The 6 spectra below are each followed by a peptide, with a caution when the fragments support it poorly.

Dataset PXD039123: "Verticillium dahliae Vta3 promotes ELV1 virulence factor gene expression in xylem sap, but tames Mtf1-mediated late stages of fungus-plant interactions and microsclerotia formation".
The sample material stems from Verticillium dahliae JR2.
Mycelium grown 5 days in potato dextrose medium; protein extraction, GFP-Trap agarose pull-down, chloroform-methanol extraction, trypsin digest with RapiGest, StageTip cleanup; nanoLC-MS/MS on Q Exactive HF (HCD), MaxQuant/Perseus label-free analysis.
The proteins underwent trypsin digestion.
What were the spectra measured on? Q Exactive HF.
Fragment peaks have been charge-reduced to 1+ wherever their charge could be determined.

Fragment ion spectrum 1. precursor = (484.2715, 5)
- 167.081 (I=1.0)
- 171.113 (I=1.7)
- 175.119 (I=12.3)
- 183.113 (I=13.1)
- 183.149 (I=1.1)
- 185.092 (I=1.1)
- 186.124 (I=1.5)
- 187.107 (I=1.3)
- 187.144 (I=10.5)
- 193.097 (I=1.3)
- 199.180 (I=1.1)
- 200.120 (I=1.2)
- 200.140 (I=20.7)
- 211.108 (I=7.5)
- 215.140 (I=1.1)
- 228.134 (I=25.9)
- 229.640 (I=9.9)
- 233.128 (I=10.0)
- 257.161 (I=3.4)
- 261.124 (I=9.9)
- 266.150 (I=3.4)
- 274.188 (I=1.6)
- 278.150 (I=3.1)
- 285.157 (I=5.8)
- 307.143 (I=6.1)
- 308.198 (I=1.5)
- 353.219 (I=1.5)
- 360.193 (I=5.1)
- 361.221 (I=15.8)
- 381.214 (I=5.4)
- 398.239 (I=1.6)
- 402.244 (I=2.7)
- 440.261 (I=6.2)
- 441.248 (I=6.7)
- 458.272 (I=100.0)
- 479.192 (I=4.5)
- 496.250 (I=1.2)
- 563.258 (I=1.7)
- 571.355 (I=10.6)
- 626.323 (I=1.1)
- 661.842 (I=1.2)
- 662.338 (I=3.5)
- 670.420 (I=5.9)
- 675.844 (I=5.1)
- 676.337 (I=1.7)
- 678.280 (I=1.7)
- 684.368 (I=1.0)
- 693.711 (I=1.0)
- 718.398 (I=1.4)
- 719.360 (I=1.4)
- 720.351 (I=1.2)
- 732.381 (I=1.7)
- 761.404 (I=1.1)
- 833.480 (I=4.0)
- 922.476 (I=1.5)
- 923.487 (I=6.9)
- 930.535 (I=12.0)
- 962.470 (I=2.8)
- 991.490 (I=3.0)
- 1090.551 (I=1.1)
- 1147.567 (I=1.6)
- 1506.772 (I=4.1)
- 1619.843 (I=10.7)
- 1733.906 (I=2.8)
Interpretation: INLGVGAYRDDKGKPYVLPSVR - 90%
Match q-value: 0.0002
Ion assignments:
| m/z | ion |
|---|---|
| 175.119 | y1 |
| 274.188 | y2 |
| 361.221 | y3 |
| 458.272 | y4 |
| 229.640 | y4^2 |
| 571.355 | y5 |
| 670.420 | y6 |
| 833.480 | y7 |
| 930.535 | y8 |
| 228.134 | b2 |
| 398.239 | b4 |
| 257.161 | y2-NH3 |
| 440.261 | y4-H2O |
| 441.248 | y4-NH3 |
| 211.108 | b2-NH3 |
| 381.214 | b4-NH3 |
| 200.140 | a2 |
| 167.081 | internal-PS-H2O |
| 171.113 | internal-LG |
| 185.092 | internal-PS |
| 186.124 | internal-KG |
| 187.107 | internal-SV |
| 233.128 | internal-PY-CO |
| 261.124 | internal-PY |
| 285.157 | internal-NLG |
| 360.193 | internal-PYV |

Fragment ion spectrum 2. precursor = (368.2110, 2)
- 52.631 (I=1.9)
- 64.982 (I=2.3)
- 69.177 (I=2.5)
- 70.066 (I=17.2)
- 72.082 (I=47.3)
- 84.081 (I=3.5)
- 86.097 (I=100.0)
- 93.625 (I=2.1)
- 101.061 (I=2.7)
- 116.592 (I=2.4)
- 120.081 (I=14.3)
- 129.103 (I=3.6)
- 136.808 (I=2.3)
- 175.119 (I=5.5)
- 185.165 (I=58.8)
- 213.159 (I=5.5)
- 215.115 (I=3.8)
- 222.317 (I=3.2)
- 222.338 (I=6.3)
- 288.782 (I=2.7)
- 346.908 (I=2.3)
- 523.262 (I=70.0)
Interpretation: VISGFGR - 70% or something else - 30%
Ion assignments:
| m/z | ion |
|---|---|
| 175.119 | y1 |
| 523.262 | y5 |
| 213.159 | b2 |
| 215.115 | y2-NH3 |
| 185.165 | a2 |
| 72.082 | V immonium |
| 86.097 | L/I immonium |
| 120.081 | F immonium |

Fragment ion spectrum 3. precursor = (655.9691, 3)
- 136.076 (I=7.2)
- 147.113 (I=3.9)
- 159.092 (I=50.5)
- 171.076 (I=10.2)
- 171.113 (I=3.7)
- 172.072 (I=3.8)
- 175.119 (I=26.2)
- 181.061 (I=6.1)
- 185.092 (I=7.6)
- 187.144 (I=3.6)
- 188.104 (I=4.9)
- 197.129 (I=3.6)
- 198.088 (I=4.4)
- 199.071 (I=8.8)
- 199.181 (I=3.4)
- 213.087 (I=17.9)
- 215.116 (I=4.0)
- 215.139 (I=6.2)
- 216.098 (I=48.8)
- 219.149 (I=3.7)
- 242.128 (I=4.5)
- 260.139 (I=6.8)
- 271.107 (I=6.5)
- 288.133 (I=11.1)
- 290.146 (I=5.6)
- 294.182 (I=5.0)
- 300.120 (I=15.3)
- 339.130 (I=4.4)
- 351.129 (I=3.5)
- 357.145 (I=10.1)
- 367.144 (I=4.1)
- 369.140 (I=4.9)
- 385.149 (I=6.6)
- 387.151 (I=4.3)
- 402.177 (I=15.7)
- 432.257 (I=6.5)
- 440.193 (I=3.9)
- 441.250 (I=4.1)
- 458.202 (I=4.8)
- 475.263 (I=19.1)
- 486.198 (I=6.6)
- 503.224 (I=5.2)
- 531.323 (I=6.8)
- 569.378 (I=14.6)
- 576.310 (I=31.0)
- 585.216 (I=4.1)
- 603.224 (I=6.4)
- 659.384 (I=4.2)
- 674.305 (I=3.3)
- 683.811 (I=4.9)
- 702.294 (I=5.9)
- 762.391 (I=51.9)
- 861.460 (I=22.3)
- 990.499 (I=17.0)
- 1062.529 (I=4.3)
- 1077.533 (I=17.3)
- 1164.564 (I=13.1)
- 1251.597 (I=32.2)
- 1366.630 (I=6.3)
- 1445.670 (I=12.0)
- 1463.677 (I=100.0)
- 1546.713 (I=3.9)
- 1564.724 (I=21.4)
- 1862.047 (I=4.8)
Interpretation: TNWTPDSSSEVWTGKDR - 99%
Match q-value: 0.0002
From protein: Catalase-peroxidase (katG, A0AA44WD45)
Ion assignments:
| m/z | ion |
|---|---|
| 175.119 | y1 |
| 290.146 | y2 |
| 475.263 | y4 |
| 576.310 | y5 |
| 762.391 | y6 |
| 861.460 | y7 |
| 990.499 | y8 |
| 1077.533 | y9 |
| 1164.564 | y10 |
| 1251.597 | y11 |
| 1366.630 | y12 |
| 683.811 | y12^2 |
| 1463.677 | y13 |
| 1564.724 | y14 |
| 216.098 | b2 |
| 402.177 | b3 |
| 503.224 | b4 |
| 1445.670 | y13-H2O |
| 1546.713 | y14-H2O |
| 198.088 | b2-H2O |
| 199.071 | b2-NH3 |
| 385.149 | b3-NH3 |
| 486.198 | b4-NH3 |
| 188.104 | a2 |
| 185.092 | internal-PD-CO |
| 213.087 | internal-PD |
| 260.139 | internal-WT-CO |
| 288.133 | internal-WT |
| 300.120 | internal-PDS |
| 387.151 | internal-PDSS |
| 603.224 | internal-PDSSSE |
| 159.092 | W immonium |

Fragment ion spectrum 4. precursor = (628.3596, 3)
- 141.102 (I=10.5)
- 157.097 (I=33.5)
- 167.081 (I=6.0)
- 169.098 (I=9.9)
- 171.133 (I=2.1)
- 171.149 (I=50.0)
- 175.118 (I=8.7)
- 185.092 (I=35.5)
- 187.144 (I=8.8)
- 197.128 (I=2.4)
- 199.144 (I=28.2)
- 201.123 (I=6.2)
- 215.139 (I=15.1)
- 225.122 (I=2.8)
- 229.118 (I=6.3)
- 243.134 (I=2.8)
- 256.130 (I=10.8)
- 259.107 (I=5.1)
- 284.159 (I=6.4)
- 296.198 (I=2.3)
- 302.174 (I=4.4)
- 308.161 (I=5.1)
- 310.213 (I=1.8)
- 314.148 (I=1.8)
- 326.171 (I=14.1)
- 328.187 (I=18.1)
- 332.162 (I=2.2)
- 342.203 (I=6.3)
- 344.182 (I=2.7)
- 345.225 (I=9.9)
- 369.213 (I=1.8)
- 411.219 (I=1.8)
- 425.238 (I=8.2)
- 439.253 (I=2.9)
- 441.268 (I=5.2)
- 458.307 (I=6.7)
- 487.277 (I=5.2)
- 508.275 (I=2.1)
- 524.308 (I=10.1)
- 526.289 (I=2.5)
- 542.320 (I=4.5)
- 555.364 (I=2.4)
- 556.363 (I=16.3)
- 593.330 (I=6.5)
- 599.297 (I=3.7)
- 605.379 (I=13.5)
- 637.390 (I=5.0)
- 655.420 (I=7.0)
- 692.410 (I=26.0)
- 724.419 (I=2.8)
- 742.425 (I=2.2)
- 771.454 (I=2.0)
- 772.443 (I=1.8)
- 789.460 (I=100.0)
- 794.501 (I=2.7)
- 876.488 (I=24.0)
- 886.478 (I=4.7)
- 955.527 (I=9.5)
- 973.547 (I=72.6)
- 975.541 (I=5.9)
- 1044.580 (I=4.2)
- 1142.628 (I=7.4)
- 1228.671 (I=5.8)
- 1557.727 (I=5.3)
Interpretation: VVELTLSPAPSPSFLGLR - 99%
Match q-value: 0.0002
Ion assignments:
| m/z | ion |
|---|---|
| 175.118 | y1 |
| 345.225 | y3 |
| 458.307 | y4 |
| 605.379 | y5 |
| 692.410 | y6 |
| 789.460 | y7 |
| 876.488 | y8 |
| 973.547 | y9 |
| 487.277 | y9^2 |
| 1044.580 | y10 |
| 1228.671 | y12 |
| 199.144 | b2 |
| 328.187 | b3 |
| 441.268 | b4 |
| 542.320 | b5 |
| 742.425 | b7 |
| 771.454 | y7-H2O |
| 772.443 | y7-NH3 |
| 955.527 | y9-H2O |
| 524.308 | b5-H2O |
| 637.390 | b6-H2O |
| 724.419 | b7-H2O |
| 171.149 | a2 |
| 141.102 | internal-PA-CO |
| 157.097 | internal-SP-CO |
| 167.081 | internal-SP-H2O |
| 169.098 | internal-PA |
| 185.092 | internal-SP |
| 187.144 | internal-LT-CO |
| 197.128 | internal-LT-H2O |
| 201.123 | internal-LS |
| 215.139 | internal-LT |
| 225.122 | internal-EL-H2O |
| 229.118 | internal-VE |
| 243.134 | internal-EL |
| 256.130 | internal-SPA |
| 284.159 | internal-TLS-H2O |
| 302.174 | internal-TLS |
| 314.148 | internal-PSF-H2O |
| 326.171 | internal-ELT-H2O |
| 332.162 | internal-PSF |
| 342.203 | internal-VEL |
| 344.182 | internal-ELT |
| 369.213 | internal-LSPA |

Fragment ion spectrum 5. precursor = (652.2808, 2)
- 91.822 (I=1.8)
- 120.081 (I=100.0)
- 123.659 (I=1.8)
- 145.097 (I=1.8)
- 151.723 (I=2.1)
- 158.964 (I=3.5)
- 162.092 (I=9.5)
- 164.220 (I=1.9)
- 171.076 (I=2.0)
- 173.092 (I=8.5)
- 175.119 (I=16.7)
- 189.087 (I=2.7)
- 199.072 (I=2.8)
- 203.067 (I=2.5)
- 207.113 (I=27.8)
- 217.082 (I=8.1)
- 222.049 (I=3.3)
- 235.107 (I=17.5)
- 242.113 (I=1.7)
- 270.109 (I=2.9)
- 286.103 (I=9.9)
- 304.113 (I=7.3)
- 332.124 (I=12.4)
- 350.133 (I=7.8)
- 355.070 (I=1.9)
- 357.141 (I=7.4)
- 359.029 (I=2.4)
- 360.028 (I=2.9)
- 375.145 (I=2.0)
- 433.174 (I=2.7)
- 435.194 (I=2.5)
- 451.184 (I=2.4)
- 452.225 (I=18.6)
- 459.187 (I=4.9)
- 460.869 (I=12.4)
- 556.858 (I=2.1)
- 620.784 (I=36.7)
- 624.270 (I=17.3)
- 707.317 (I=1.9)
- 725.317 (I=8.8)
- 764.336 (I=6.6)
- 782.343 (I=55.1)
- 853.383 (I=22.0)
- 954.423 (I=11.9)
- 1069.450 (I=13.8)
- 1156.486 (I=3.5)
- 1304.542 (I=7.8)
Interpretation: FSDTAGTGDNYR - 99%
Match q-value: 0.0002
From protein: NADP-dependent oxidoreductase domain-containing protein (BJF96_g5202, A0AA44WIF5)
Ion assignments:
| m/z | ion |
|---|---|
| 175.119 | y1 |
| 452.225 | y3 |
| 624.270 | y5 |
| 725.317 | y6 |
| 782.343 | y7 |
| 853.383 | y8 |
| 954.423 | y9 |
| 1069.450 | y10 |
| 1156.486 | y11 |
| 235.107 | b2 |
| 350.133 | b3 |
| 451.184 | b4 |
| 435.194 | y3-NH3 |
| 707.317 | y6-H2O |
| 764.336 | y7-H2O |
| 332.124 | b3-H2O |
| 433.174 | b4-H2O |
| 207.113 | a2 |
| 145.097 | internal-TA-CO |
| 173.092 | internal-TA |
| 189.087 | internal-DT-CO |
| 199.072 | internal-DT-H2O |
| 203.067 | internal-SD |
| 217.082 | internal-DT |
| 286.103 | internal-SDT-H2O |
| 304.113 | internal-SDT |
| 120.081 | F immonium |

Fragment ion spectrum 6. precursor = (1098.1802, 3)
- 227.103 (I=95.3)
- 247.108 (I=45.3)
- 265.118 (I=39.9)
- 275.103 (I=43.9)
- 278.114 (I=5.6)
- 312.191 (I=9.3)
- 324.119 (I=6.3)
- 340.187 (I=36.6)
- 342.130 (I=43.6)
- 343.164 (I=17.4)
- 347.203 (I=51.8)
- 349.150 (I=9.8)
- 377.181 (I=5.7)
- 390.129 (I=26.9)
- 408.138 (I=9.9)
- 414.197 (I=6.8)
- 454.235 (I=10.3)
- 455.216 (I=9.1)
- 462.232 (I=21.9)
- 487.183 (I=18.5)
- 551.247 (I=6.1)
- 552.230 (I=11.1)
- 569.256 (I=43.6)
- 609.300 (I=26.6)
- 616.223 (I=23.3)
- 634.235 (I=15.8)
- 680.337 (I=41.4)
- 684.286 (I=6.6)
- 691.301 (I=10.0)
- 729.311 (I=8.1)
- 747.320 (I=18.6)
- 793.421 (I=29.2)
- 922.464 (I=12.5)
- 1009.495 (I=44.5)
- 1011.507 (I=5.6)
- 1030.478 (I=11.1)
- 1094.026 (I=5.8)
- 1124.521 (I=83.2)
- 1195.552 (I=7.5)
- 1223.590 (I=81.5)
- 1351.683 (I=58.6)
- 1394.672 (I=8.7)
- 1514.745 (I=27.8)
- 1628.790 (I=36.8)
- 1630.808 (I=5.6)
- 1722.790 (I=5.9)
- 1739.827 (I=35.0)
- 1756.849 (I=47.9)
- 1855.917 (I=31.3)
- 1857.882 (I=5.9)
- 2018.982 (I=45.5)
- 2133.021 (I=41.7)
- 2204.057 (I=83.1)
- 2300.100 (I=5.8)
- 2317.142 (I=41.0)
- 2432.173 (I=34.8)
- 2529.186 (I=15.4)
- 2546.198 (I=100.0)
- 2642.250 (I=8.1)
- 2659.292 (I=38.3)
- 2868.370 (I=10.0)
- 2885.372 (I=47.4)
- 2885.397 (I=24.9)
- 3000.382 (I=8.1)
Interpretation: EYDPEINDIANYVQNYKVDSELAFDTAR - 99%
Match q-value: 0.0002
From protein: 2-methylcitrate dehydratase (BJF96_g2547, A0A444RX95)
Ion assignments:
| m/z | ion |
|---|---|
| 347.203 | y3 |
| 462.232 | y4 |
| 609.300 | y5 |
| 680.337 | y6 |
| 793.421 | y7 |
| 922.464 | y8 |
| 1009.495 | y9 |
| 1124.521 | y10 |
| 1223.590 | y11 |
| 1351.683 | y12 |
| 1514.745 | y13 |
| 1628.790 | y14 |
| 1756.849 | y15 |
| 1855.917 | y16 |
| 2018.982 | y17 |
| 2133.021 | y18 |
| 2204.057 | y19 |
| 2317.142 | y20 |
| 2432.173 | y21 |
| 2546.198 | y22 |
| 2659.292 | y23 |
| 1394.672 | y24^2 |
| 2885.397 | y25 |
| 408.138 | b3 |
| 634.235 | b5 |
| 747.320 | b6 |
| 1739.827 | y15-NH3 |
| 1094.026 | y19-NH3^2 |
| 2300.100 | y20-NH3 |
| 2529.186 | y22-NH3 |
| 2642.250 | y23-NH3 |
| 2868.370 | y25-NH3 |
| 275.103 | b2-H2O |
| 390.129 | b3-H2O |
| 487.183 | b4-H2O |
| 616.223 | b5-H2O |
| 729.311 | b6-H2O |
| 265.118 | a2 |
| 227.103 | internal-PE |
| 278.114 | internal-NY |
| 324.119 | internal-DPE-H2O |
| 340.187 | internal-PEI |
| 342.130 | internal-DPE |
| 349.150 | internal-ANY |
| 377.181 | internal-NYV |
| 414.197 | internal-NDIA |
| 455.216 | internal-DPEI |
| 569.256 | internal-PEIND |